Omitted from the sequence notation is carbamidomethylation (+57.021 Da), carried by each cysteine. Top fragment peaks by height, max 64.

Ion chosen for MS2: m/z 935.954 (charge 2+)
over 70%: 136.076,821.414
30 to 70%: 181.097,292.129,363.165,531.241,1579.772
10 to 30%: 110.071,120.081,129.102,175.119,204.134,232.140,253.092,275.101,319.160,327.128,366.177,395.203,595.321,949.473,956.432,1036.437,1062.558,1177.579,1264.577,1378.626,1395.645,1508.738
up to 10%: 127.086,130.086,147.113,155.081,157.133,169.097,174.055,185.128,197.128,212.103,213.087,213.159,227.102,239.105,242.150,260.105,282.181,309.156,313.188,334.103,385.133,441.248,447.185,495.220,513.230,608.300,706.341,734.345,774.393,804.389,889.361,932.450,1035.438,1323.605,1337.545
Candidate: YQALW[Dioxidation]DLQPESLYGR (probable, 90%)
Modified residues: dioxidation on W5
Chemical formula: C85H123N21O27
Monoisotopic mass: 1869.8897 Da
Matched intensity: 60%
Cleavages seen: 11 of 14
Precursor neutral mass: 1869.893 Da
Residues the ladder does not order: Y1-Q2, P9-E10, S11-L12
Annotated peaks:
mz,ion
136.076,Y immonium
157.133,internal AL-CO
175.119,y1
185.128,internal AL
227.102,internal PE
232.140,y2
242.150,internal LQ
275.101,b2-NH3
292.129,b2
313.188,internal QAL
334.103,internal W[Dioxidation]D
363.165,b3
395.203,y3
447.185,internal LW[Dioxidation]D
595.321,y5
804.389,y7-NH3
821.414,y7
932.450,y8-NH3
949.473,y8
1062.558,y9
1177.579,y10
1378.626,y11-NH3
1395.645,y11
1508.738,y12
1579.772,y13

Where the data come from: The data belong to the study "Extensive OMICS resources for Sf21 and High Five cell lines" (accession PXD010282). Organisms in this study: Spodoptera frugiperda and Trichoplusia ni. Recorded for this sample: strain: Sf21; material: cells; extract: tryptic peptides, high pH reversed-phase prefractionated; method: MaxQuant Andromeda peak list, HCD FTMS. Proteins were digested with trypsin. Where isotope peaks gave a fragment's charge, it was converted to its singly charged m/z.